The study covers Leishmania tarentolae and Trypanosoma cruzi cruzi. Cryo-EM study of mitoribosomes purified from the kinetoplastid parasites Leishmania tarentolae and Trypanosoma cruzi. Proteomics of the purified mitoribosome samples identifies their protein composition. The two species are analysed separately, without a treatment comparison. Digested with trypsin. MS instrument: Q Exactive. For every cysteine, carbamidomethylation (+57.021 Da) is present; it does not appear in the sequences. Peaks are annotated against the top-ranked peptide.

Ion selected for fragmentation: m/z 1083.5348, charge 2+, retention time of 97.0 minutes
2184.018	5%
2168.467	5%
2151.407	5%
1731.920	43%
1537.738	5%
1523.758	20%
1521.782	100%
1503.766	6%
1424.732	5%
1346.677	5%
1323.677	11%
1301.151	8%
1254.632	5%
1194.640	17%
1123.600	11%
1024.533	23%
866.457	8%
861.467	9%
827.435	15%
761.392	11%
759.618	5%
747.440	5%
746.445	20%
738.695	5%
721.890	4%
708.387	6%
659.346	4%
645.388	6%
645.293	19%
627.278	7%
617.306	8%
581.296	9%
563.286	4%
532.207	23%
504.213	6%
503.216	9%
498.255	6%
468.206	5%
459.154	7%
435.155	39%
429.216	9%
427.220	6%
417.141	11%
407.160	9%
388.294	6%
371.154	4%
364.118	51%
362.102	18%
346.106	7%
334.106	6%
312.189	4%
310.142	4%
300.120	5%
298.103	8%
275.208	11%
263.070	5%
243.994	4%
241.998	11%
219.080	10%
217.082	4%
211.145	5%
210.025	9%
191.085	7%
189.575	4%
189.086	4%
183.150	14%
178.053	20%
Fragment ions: 275.208: y2+ +KK | 388.294: y3+ +L | 645.388: y5+ +EQ | 746.445: y6+ +T | 861.467: y7+ +D | 1024.533: y8+ +Y | 1123.600: y9+ +V | 1194.640: y10+ +A | 1323.677: y11+ +E | 1424.732: y12+ +T | 1521.782: y13+ +P | 761.392: y13++ | 1731.920: y15+ +PL | 866.457: y15++ | 217.082: b2+ +TD | 364.118: b3+ +M(+15.99) | 435.155: b4+ +A | 532.207: b5+ +P | 645.293: b6+ +L | 1503.766: y13-H2O+ | 300.120: b3-CH4SO+ | 346.106: b3-H2O+ | 371.154: b4-CH4SO+ | 417.141: b4-H2O+ | 468.206: b5-CH4SO+ | 581.296: b6-CH4SO+ | 627.278: b6-H2O+ | 189.086: a2+ | 407.160: a4+ | 504.213: a5+ | 183.150: internal PL-CO | 191.085: internal M(+15.99)A-CO | 211.145: internal PL | 219.080: internal M(+15.99)A | 263.070: internal DM(+15.99) | 334.106: internal DM(+15.99)A | 429.216: internal M(+15.99)APL | 498.255: internal PTEAV
Sequences that fit:
1. TDM(+15.99)APLPTEAVYDTEQLKK 0.99
Elemental formula: C94H152N22O34S
Error: -0.5 ppm
Explained intensity: 71%
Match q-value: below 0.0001
From protein: pyruvate dehydrogenase (acetyl-transferring) (LtaPh_1813400, A0A640KF87)
Organism: Leishmania tarentolae
Order not fixed by the main ion series: T1-D2, E15-Q16